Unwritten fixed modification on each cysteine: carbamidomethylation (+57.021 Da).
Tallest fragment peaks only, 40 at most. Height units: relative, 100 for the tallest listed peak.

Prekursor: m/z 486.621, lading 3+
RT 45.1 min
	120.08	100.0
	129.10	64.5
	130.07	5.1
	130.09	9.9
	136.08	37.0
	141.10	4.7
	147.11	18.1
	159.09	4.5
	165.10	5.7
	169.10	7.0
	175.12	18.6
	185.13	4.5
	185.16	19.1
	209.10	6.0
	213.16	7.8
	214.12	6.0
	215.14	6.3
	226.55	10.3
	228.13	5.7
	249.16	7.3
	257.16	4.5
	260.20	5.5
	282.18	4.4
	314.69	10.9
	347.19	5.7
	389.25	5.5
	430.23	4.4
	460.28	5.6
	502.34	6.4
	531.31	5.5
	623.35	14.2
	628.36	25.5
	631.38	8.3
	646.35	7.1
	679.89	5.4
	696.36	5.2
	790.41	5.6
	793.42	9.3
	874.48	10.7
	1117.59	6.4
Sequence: VLKDKGWEITIR [firm]
Calculated monoisotopic mass: 1456.8402 Da | Bond coverage: 8 of 11 | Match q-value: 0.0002 | Protein: Phosphoribosylformylglycinamidine cyclo-ligase (Ferpe_1969, H9UES4) | Protein positions: 259-270 | Organism: Fervidobacterium pennivorans | Precursor neutral mass: 1456.841 Da | Residues the ladder does not order: D4-K5, G6-W7, T10-I11
Peak identities: W immonium = 159.09, y1 = 175.12, a2 = 185.16, b2 = 213.16, y3 = 389.25, y4 = 502.34, y10++ = 623.35, y5 = 631.38, y11++ = 679.89, y7 = 874.48, y9 = 1117.59

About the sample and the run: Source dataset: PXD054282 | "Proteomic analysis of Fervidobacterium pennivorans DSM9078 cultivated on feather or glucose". Derived from Fervidobacterium pennivorans DSM 9078. Cleaved with trypsin. MS instrument: Orbitrap Exploris 480.